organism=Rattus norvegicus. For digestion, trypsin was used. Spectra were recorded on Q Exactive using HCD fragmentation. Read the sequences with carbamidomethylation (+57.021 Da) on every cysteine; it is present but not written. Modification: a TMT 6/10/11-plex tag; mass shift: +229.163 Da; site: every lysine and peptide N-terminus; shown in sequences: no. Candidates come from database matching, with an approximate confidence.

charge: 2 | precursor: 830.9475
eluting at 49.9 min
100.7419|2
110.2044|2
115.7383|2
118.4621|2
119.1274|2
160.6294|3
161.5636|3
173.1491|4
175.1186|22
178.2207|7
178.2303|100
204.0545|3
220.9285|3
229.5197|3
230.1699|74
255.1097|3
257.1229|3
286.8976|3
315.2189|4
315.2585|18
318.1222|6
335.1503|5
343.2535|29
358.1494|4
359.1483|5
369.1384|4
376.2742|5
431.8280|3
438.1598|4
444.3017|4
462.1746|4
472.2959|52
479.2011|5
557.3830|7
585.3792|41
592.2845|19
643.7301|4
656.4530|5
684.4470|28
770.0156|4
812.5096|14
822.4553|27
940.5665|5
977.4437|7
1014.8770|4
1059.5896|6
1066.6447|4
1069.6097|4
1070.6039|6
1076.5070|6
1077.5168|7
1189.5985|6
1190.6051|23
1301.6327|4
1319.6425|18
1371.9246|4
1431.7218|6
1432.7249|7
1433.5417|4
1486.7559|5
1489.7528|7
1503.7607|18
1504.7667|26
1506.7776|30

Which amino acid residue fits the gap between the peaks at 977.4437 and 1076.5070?
The residue mass of valine (V) is 99.0684, which matches the gap of 99.0633.

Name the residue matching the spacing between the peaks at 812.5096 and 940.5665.
The separation is 128.0569, consistent with glutamine (Q) at residue mass 128.0586.

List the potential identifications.
* LELVQQELGSCR (secure, 99%)

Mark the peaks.
- y1, 175.1186
- y2, 335.1503
- y4, 479.2011
- y5, 592.2845
- y8, 977.4437
- y9, 1076.5070
- y10, 1189.5985
- b1, 343.2535
- b2, 472.2959
- b3, 585.3792
- b4, 684.4470
- b5, 812.5096
- b6, 940.5665
- b7, 1069.6097
- b11, 1486.7559
- y2-NH3, 318.1222
- y4-NH3, 462.1746
- a1, 315.2585
- a2, 444.3017
- a3, 557.3830
- a4, 656.4530
- cleaved tag, 230.1699
- y9 isotope, 1077.5168